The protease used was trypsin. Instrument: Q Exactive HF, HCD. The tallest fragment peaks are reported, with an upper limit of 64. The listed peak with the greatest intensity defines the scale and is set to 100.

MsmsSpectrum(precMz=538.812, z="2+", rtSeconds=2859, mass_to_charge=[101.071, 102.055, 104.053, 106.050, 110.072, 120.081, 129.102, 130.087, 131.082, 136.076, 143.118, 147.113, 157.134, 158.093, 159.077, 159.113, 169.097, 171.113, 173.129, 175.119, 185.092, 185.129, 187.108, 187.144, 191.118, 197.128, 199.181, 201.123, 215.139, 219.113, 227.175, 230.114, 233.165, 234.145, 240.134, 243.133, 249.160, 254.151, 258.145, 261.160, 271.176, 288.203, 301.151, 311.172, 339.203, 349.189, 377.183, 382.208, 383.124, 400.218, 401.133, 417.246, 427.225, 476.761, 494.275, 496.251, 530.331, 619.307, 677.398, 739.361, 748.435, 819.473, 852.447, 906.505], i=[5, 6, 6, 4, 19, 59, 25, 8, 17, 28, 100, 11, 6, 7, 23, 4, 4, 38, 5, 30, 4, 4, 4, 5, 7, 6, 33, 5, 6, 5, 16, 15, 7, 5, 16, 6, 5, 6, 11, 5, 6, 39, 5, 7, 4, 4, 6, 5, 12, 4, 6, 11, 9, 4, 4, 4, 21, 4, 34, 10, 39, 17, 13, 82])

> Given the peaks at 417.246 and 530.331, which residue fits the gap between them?
The match is leucine or isoleucine (L/I): gap 113.085, residue mass 113.084.

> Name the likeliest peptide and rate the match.
AVSAAFIEIR (very high, 99%)

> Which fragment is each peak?
143.118 [a2], 906.505 [y8], 120.081 [imm(F)], 748.435 [y6], 288.203 [y2], 171.113 [b2], 677.398 [y5], 175.119 [y1], 159.077 [int(SA)], 530.331 [y4], 819.473 [y7], 131.082 [int(SA-CO)], 240.134 [b3-H2O], 230.114 [int(SAA)], 417.246 [y3], 258.145 [b3], 158.093 [y1-NH3], 311.172 [b4-H2O], 233.165 [int(FI-CO)], 191.118 [int(AF-CO)], 377.183 [int(SAAF)], 102.055 [imm(E)], 271.176 [y2-NH3], 215.139 [int(IE-CO)], 243.133 [int(IE)], 261.160 [int(FI)], 219.113 [int(AF)], 382.208 [b5-H2O], 187.108 [int(VS)], 339.203 [y5++], 159.113 [int(VS-CO)], 400.218 [b5], 169.097 [int(VS-H2O)]

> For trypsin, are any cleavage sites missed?
It has none.

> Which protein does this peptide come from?
AT10306p (orb-RD, C7LAC0), residues 752 to 761; number of other genes with the same peptide: 2.